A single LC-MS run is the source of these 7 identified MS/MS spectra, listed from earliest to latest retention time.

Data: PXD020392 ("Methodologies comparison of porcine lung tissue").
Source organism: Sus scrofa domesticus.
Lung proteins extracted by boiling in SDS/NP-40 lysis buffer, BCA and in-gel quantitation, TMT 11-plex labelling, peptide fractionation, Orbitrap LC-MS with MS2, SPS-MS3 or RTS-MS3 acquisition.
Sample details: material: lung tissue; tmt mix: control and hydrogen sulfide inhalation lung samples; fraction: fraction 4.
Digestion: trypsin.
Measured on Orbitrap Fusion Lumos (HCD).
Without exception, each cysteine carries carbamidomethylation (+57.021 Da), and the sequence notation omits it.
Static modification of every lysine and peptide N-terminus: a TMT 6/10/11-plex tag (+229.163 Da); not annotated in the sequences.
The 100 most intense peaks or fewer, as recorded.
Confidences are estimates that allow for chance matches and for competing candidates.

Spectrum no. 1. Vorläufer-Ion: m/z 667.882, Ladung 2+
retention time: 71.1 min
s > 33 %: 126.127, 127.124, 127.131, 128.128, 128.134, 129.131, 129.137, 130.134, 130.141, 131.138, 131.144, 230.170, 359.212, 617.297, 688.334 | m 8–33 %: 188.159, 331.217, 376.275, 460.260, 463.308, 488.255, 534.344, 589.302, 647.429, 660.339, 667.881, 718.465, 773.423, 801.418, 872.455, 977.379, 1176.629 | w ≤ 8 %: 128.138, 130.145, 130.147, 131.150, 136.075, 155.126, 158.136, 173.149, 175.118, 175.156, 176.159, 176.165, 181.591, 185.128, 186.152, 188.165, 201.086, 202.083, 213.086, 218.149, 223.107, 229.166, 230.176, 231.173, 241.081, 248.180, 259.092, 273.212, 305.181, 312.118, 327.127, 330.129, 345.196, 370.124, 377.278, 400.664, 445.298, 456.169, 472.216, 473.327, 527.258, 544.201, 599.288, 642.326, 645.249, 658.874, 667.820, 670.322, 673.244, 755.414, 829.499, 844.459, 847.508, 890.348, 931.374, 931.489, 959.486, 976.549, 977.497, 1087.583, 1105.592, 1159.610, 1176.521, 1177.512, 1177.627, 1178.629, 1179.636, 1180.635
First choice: EEEALASK
Est. probability: 99%
PTMs: only the fixed ones
Marked peaks: 376.28 = y(1) +K, 463.31 = y(2) +S, 534.34 = y(3) +A, 647.43 = y(4) +L, 718.47 = y(5) +A, 847.51 = y(6) +E, 976.55 = y(7) +E, 359.21 = b(1) +E, 488.26 = b(2) +E, 617.30 = b(3) +E, 688.33 = b(4) +A, 801.42 = b(5) +L, 872.46 = b(6) +A, 959.49 = b(7) +S, 445.30 = y(2)-H2O, 829.50 = y(6)-H2O, 599.29 = b(3)-H2O, 670.32 = b(4)-H2O, 331.22 = a(1), 460.26 = a(2), 589.30 = a(3), 660.34 = a(4), 773.42 = a(5), 844.46 = a(6), 931.49 = a(7), 658.87 = parent-H2O 2+, 667.88 = parent 2+, 185.13 = internal AL, 201.09 = internal EA, 241.08 = internal EE-H2O, 259.09 = internal EE, 312.12 = internal EEA-H2O, 330.13 = internal EEA, 230.17 = cleaved tag, 126.13 = reporter ion, 127.12 = reporter ion, 127.13 = reporter ion, 128.13 = reporter ion, 128.13 = reporter ion, 128.14 = reporter ion, 129.13 = reporter ion, 129.14 = reporter ion, 130.13 = reporter ion, 130.14 = reporter ion, 130.15 = reporter ion, 130.15 = reporter ion, 131.14 = reporter ion, 131.14 = reporter ion, 131.15 = reporter ion, 231.17 = cleaved tag M+1, 377.28 = y(1) M+1

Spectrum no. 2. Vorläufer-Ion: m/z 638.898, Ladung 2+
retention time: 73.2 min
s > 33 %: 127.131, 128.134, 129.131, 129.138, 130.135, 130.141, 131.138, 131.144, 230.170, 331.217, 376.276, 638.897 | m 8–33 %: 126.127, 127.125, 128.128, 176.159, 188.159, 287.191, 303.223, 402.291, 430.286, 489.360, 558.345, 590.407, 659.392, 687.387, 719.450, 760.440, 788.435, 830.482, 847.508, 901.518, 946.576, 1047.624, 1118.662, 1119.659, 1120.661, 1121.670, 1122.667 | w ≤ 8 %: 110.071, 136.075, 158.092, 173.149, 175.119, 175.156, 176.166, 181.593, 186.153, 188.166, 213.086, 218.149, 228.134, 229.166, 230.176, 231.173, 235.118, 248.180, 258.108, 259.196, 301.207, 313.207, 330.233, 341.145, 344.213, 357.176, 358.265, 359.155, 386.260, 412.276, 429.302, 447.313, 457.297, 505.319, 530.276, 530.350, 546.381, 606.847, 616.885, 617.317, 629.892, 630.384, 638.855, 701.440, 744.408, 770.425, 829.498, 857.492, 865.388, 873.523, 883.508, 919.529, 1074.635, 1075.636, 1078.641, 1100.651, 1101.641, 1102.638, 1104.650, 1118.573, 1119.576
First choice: TVQETLK
Est. probability: 99%
PTMs: only the fixed ones
Marked peaks: 376.28 = y(1) +K, 489.36 = y(2) +L, 590.41 = y(3) +T, 719.45 = y(4) +E, 847.51 = y(5) +Q, 946.58 = y(6) +V, 331.22 = b(1) +T, 430.29 = b(2) +V, 558.35 = b(3) +Q, 687.39 = b(4) +E, 788.44 = b(5) +T, 901.52 = b(6) +L, 358.27 = y(1)-H2O, 701.44 = y(4)-H2O, 829.50 = y(5)-H2O, 830.48 = y(5)-NH3, 412.28 = b(2)-H2O, 770.43 = b(5)-H2O, 883.51 = b(6)-H2O, 303.22 = a(1), 402.29 = a(2), 530.35 = a(3), 659.39 = a(4), 760.44 = a(5), 873.52 = a(6), 629.89 = parent-H2O 2+, 630.38 = parent-NH3 2+, 638.90 = parent 2+, 228.13 = internal VQ, 258.11 = internal QE, 341.15 = internal QET-H2O, 357.18 = internal VQE, 359.16 = internal QET, 230.17 = cleaved tag, 126.13 = reporter ion, 127.13 = reporter ion, 127.13 = reporter ion, 128.13 = reporter ion, 128.13 = reporter ion, 129.13 = reporter ion, 129.14 = reporter ion, 130.14 = reporter ion, 130.14 = reporter ion, 131.14 = reporter ion, 131.14 = reporter ion, 231.17 = cleaved tag M+1

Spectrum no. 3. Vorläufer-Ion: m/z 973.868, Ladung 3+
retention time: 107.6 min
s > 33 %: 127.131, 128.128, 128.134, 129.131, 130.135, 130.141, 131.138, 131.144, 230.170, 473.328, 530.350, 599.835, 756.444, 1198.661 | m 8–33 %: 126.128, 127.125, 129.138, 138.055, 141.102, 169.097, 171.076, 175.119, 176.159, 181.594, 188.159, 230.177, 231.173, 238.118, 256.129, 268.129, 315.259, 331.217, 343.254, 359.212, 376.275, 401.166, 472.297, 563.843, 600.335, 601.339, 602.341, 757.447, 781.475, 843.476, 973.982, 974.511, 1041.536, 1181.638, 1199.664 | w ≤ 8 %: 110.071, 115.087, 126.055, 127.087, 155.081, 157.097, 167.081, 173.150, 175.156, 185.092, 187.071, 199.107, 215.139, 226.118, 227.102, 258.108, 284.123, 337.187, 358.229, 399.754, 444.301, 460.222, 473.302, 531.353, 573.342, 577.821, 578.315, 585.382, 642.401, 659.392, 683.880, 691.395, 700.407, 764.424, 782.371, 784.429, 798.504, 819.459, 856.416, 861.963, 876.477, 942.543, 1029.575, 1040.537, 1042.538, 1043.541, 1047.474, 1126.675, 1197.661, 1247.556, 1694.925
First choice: IELGRPTSDPATSPAPASVSPEGPK
Est. probability: 99%
PTMs: only the fixed ones
Marked peaks: 376.28 = y(1) +K, 473.33 = y(2) +P, 530.35 = y(3) +G, 659.39 = y(4) +E, 756.44 = y(5) +P, 843.48 = y(6) +S, 942.54 = y(7) +V, 1029.58 = y(8) +S, 1197.66 = y(10) +PA, 343.25 = b(1) +I, 472.30 = b(2) +E, 585.38 = b(3) +L, 642.40 = b(4) +G, 798.50 = b(5) +R, 399.75 = b(5) 2+, 1198.66 = b(9), 599.84 = b(9) 2+, 683.88 = b(11) 2+ +PA, 861.96 = b(15) 2+, 781.48 = b(5)-NH3, 1181.64 = b(9)-NH3, 315.26 = a(1), 444.30 = a(2), 127.09 = internal GP-CO, 141.10 = internal PA-CO, 155.08 = internal GP, 157.10 = internal SP-CO, 167.08 = internal SP-H2O, 169.10 = internal PA, 185.09 = internal SP, 187.07 = internal EG, 199.11 = internal PT, 227.10 = internal PE, 238.12 = internal SPA-H2O, 256.13 = internal SPA, 284.12 = internal DPA, 337.19 = internal PAPA, 401.17 = internal PTSD, 230.17 = cleaved tag, 126.13 = reporter ion, 127.13 = reporter ion, 127.13 = reporter ion, 128.13 = reporter ion, 128.13 = reporter ion, 129.13 = reporter ion, 129.14 = reporter ion, 130.14 = reporter ion, 130.14 = reporter ion, 131.14 = reporter ion, 131.14 = reporter ion, 231.17 = cleaved tag M+1, 473.30 = b(2) M+1, 531.35 = y(3) M+1, 600.34 = b(9) 2+ M+1, 757.45 = y(5) M+1, 1199.66 = b(9) M+1

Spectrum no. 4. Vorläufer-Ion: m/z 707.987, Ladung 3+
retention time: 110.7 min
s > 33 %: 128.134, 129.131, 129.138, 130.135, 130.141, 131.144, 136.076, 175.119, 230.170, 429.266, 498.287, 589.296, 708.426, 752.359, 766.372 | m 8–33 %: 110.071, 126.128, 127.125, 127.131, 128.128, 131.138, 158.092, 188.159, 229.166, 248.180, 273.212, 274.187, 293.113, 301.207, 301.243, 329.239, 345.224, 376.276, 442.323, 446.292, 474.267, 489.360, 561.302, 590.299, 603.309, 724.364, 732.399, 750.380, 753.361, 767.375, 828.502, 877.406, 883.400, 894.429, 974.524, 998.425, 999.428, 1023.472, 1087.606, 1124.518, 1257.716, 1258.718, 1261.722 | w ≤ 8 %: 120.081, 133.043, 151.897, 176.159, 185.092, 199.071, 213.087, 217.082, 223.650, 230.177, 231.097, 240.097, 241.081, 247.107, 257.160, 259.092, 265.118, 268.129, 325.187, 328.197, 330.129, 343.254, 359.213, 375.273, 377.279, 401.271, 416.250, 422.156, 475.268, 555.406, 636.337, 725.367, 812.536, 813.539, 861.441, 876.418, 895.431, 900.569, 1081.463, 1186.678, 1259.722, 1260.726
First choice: AQCYMDTEQYEEAVR
Est. probability: 99%
PTMs: only the fixed ones
Marked peaks: 175.12 = y(1) +R, 274.19 = y(2) +V, 345.22 = y(3) +A, 474.27 = y(4) +E, 603.31 = y(5) +E, 766.37 = y(6) +Y, 894.43 = y(7) +Q, 1023.47 = y(8) +E, 1124.52 = y(9) +T, 301.21 = b(1) +A, 429.27 = b(2) +Q, 589.30 = b(3) +C, 752.36 = b(4) +Y, 883.40 = b(5) +M, 998.43 = b(6) +D, 158.09 = y(1)-NH3, 257.16 = y(2)-NH3, 328.20 = y(3)-NH3, 876.42 = y(7)-H2O, 877.41 = y(7)-NH3, 1081.46 = b(7)-H2O, 273.21 = a(1), 401.27 = a(2), 561.30 = a(3), 724.36 = a(4), 199.07 = internal DT-H2O, 213.09 = internal TE-H2O, 217.08 = internal DT, 231.10 = internal TE, 241.08 = internal EE-H2O, 259.09 = internal EE, 265.12 = internal YE-CO, 293.11 = internal YE, 330.13 = internal EEA, 422.16 = internal YEE, 133.04 = immonium C(cam), 136.08 = immonium Y, 230.17 = cleaved tag, 126.13 = reporter ion, 127.13 = reporter ion, 127.13 = reporter ion, 128.13 = reporter ion, 128.13 = reporter ion, 129.13 = reporter ion, 129.14 = reporter ion, 130.14 = reporter ion, 130.14 = reporter ion, 131.14 = reporter ion, 131.14 = reporter ion, 475.27 = y(4) M+1, 590.30 = b(3) M+1, 725.37 = a(4) M+1, 753.36 = b(4) M+1, 767.38 = y(6) M+1, 895.43 = y(7) M+1, 999.43 = b(6) M+1

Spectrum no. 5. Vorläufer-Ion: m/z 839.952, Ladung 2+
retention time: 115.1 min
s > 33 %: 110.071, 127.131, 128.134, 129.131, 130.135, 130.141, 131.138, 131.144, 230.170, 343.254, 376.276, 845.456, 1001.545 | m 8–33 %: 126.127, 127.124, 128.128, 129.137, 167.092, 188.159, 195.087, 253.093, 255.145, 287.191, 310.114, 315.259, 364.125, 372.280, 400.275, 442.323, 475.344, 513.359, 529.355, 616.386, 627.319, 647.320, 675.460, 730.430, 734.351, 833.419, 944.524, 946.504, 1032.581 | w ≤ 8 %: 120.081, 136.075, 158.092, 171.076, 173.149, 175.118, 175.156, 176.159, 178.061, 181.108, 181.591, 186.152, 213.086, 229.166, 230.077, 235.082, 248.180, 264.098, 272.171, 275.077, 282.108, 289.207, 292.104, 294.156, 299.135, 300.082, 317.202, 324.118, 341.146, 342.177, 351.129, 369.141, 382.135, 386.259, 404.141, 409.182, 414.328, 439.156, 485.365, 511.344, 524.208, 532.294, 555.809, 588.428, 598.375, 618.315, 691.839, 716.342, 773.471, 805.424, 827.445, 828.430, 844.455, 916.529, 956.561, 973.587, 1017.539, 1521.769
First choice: STNDSVLAVGFSPR
Est. probability: 90%
PTMs: only the fixed ones
Marked peaks: 175.12 = y(1) +R, 272.17 = y(2) +P, 1032.58 = y(10), 317.20 = b(1) +S, 532.29 = b(3) +TN, 647.32 = b(4) +D, 734.35 = b(5) +S, 833.42 = b(6) +V, 946.50 = b(7) +L, 1017.54 = b(8) +A, 158.09 = y(1)-NH3, 255.15 = y(2)-NH3, 342.18 = y(3)-NH3, 716.34 = b(5)-H2O, 289.21 = a(1), 805.42 = a(6), 120.08 = immonium F, 230.17 = cleaved tag, 126.13 = reporter ion, 127.12 = reporter ion, 127.13 = reporter ion, 128.13 = reporter ion, 128.13 = reporter ion, 129.13 = reporter ion, 129.14 = reporter ion, 130.14 = reporter ion, 130.14 = reporter ion, 131.14 = reporter ion, 131.14 = reporter ion

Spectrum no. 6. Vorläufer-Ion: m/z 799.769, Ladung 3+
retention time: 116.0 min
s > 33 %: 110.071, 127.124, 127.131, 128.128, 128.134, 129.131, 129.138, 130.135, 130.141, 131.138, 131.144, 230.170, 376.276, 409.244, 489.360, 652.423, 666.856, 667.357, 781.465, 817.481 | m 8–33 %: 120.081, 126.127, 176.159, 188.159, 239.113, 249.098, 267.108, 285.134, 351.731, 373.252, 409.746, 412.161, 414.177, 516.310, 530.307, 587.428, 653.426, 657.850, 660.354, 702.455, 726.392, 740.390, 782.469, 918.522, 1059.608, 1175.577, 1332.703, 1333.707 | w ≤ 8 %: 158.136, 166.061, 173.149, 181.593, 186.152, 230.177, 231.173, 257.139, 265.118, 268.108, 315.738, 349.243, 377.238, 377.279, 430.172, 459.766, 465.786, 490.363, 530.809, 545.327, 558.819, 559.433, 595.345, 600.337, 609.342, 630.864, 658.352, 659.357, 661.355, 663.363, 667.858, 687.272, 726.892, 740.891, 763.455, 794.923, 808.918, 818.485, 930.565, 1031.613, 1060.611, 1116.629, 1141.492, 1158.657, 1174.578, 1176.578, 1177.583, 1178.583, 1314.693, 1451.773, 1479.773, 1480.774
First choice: KDDLEGTDFHEYLK
Est. probability: 99%
PTMs: only the fixed ones
From protein: GTPase, IMAP family member 4 (GIMAP4, A0A8D0I2N2)
Protein's organism: Sus scrofa
Marked peaks: 376.28 = y(1) +K, 489.36 = y(2) +L, 652.42 = y(3) +Y, 781.47 = y(4) +E, 918.52 = y(5) +H, 459.77 = y(5) 2+, 587.43 = b(1) +K, 702.46 = b(2) +D, 351.73 = b(2) 2+, 817.48 = b(3) +D, 409.24 = b(3) 2+, 930.57 = b(4) +L, 465.79 = b(4) 2+, 1059.61 = b(5) +E, 530.31 = b(5) 2+, 1116.63 = b(6) +G, 558.82 = b(6) 2+, 609.34 = b(7) 2+ +T, 1332.70 = b(8) +D, 666.86 = b(8) 2+, 1479.77 = b(9) +F, 740.39 = b(9) 2+, 808.92 = b(10) 2+ +H, 763.46 = y(4)-H2O, 600.34 = b(7)-H2O 2+, 1314.69 = b(8)-H2O, 657.85 = b(8)-H2O 2+, 559.43 = a(1), 1031.61 = a(5), 1451.77 = a(9), 239.11 = internal HE-CO, 249.10 = internal HE-H2O, 257.14 = internal FH-CO, 267.11 = internal HE, 285.13 = internal FH, 412.16 = internal HEY-H2O, 414.18 = internal FHE, 430.17 = internal HEY, 110.07 = immonium H, 120.08 = immonium F, 230.17 = cleaved tag, 126.13 = reporter ion, 127.12 = reporter ion, 127.13 = reporter ion, 128.13 = reporter ion, 128.13 = reporter ion, 129.13 = reporter ion, 129.14 = reporter ion, 130.14 = reporter ion, 130.14 = reporter ion, 131.14 = reporter ion, 131.14 = reporter ion, 231.17 = cleaved tag M+1, 377.28 = y(1) M+1, 409.75 = b(3) 2+ M+1, 490.36 = y(2) M+1, 530.81 = b(5) 2+ M+1, 653.43 = y(3) M+1, 658.35 = b(8)-H2O 2+ M+1, 667.36 = b(8) 2+ M+1, 667.86 = b(8) 2+ M+2, 740.89 = b(9) 2+ M+1, 782.47 = y(4) M+1, 818.49 = b(3) M+1, 1060.61 = b(5) M+1, 1333.71 = b(8) M+1, 1480.77 = b(9) M+1

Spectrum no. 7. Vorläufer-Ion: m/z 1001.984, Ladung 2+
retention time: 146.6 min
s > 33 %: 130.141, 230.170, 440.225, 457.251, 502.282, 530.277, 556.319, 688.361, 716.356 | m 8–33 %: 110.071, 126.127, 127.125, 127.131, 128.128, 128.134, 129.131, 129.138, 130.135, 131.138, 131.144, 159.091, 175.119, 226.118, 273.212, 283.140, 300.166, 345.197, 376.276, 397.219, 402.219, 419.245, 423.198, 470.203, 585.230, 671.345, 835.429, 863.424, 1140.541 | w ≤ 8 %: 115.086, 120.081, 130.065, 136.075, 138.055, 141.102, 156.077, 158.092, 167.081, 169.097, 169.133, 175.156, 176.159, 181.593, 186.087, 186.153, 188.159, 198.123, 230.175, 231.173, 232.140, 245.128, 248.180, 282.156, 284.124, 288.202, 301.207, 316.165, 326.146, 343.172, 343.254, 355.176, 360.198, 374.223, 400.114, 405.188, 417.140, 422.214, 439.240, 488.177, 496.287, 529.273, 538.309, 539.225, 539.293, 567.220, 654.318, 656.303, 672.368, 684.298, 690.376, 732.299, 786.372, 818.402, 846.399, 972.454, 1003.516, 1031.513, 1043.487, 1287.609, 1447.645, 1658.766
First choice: DGQWFPAWDDVPQGR
Est. probability: 99%
PTMs: only the fixed ones
Marked peaks: 175.12 = y(1) +R, 232.14 = y(2) +G, 360.20 = y(3) +Q, 457.25 = y(4) +P, 556.32 = y(5) +V, 671.35 = y(6) +D, 786.37 = y(7) +D, 972.45 = y(8) +W, 1043.49 = y(9) +A, 1140.54 = y(10) +P, 1287.61 = y(11) +F, 1658.77 = y(14) +GQW, 345.20 = b(1) +D, 402.22 = b(2) +G, 530.28 = b(3) +Q, 716.36 = b(4) +W, 863.42 = b(5) +F, 1031.51 = b(7) +PA, 1447.65 = b(10) +WDD, 158.09 = y(1)-NH3, 343.17 = y(3)-NH3, 439.24 = y(4)-H2O, 440.23 = y(4)-NH3, 539.29 = y(5)-NH3, 654.32 = y(6)-NH3, 846.40 = b(5)-NH3, 374.22 = a(2), 502.28 = a(3), 688.36 = a(4), 835.43 = a(5), 1003.52 = a(7), 141.10 = internal PA-CO, 169.10 = internal PA, 186.09 = internal GQ, 198.12 = internal PQ-CO, 226.12 = internal PQ, 245.13 = internal FP, 283.14 = internal PQG, 316.17 = internal FPA, 355.18 = internal PAW, 417.14 = internal WDD, 470.20 = internal PAWD, 488.18 = internal AWDD, 585.23 = internal PAWDD, 684.30 = internal PAWDDV, 120.08 = immonium F, 159.09 = immonium W, 230.17 = cleaved tag, 126.13 = reporter ion, 127.13 = reporter ion, 127.13 = reporter ion, 128.13 = reporter ion, 128.13 = reporter ion, 129.13 = reporter ion, 129.14 = reporter ion, 130.14 = reporter ion, 130.14 = reporter ion, 131.14 = reporter ion, 131.14 = reporter ion, 231.17 = cleaved tag M+1